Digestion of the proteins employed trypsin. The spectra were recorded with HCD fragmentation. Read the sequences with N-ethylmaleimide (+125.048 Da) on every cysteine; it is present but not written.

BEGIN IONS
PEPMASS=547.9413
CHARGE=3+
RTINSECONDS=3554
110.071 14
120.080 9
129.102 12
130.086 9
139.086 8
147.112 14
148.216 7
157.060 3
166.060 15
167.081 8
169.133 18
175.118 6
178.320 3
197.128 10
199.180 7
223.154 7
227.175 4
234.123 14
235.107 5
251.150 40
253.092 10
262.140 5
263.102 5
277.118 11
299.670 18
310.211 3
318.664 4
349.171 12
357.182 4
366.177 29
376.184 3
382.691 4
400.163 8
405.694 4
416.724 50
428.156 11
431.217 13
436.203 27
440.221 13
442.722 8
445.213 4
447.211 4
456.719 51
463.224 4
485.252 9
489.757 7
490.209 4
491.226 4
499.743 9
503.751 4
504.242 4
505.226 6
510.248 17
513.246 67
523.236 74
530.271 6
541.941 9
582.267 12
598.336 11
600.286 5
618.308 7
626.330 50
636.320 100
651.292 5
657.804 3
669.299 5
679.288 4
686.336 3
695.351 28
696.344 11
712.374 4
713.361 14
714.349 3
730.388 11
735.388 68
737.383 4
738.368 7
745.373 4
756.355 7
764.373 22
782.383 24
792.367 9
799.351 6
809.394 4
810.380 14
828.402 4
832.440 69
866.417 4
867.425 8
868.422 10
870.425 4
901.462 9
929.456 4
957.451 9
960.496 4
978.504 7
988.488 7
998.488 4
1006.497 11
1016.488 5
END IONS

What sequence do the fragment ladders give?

The precursor ion (m/z 547.9413, charge 3+) has a neutral mass of 1640.802 Da.

y series from the C-terminal end, starting value H2O + H+ (19.018):
y1 147.112: +128.094 = K
y2 262.140: +115.028 = D
y3 349.171: +87.031 = S
y4 436.203: +87.032 = S
y5 523.236: +87.033 = S
y6 636.320: +113.084 = L/I
y7 735.388: +99.068 = V
y8 832.440: +97.052 = P
y9 929.456: +97.016 = N(-17.03)
y10 1016.488: +87.032 = S
From the final y ion to the full peptide (MH+): 625.32 = an unassigned stretch

b ions in order from the N-terminus, measured from a proton (1.007):
b2 251.150: +250.143 = a gap that may be H + L/I (this step gives no order)
b3 366.177: +115.027 = D
b4 513.246: +147.069 = F
b5 626.330: +113.084 = L/I
b6 713.361: +87.031 = S
b7 810.380: +97.019 = N(-17.03)
b9 1006.497: +196.117 = a gap that may be P + V (this step gives no order)

These singly charged ions give only part of the sequence: [gap 250.143]DFLSN[Ammonia-loss]PVLSSSDK. Read L as L or I.

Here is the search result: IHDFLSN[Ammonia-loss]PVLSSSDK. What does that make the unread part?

Gap 250.143 -> IH (250.143)
Peptide mass: 1640.805 Da (calculated).

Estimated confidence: 90%
Peak annotations: 636.320 [y6] | 523.236 [y5] | 832.440 [y8] | 735.388 [y7] | 513.246 [b4] | 456.719 [y9-NH3 2+] | 626.330 [b5] | 416.724 [y8 2+] | 251.150 [b2] | 366.177 [b3] | 695.351 [b6-H2O] | 436.203 [y4] | 782.383 [a7] | 169.133 [int. PV-CO] | 510.248 [y14 3+] | 110.071 [H immonium] | 147.112 [y1] | 810.380 [b7] | 713.361 [b6] | 129.102 [y1-H2O] | 349.171 [y3] | 696.344 [y13 2+] | 598.336 [a5] | 1006.497 [b9] | 253.092 [int. HD] | 197.128 [int. PV] | 792.367 [b7-H2O] | 499.743 [y10-H2O 2+] | 120.080 [F immonium] | 541.941 [precursor-H2O 3+] | 130.086 [y1-NH3] | 485.252 [a4] | 400.163 [int. HDF] | 223.154 [a2] | 618.308 [y6-H2O] | 756.355 [y14-NH3 2+] | 988.488 [b9-H2O] | 978.504 [a9] | 505.226 [y5-H2O] | 262.140 [y2] | 1016.488 [y10] | 263.102 [int. DF] | 235.107 [int. DF-CO] | 445.213 [b8-H2O 2+] | 357.182 [b6 2+] | 998.488 [y10-H2O] | 929.456 [y9] | 503.751 [b9 2+] | 318.664 [y6 2+] | 405.694 [b7 2+] | 310.211 [int. PVL] | 376.184 [int. DFL]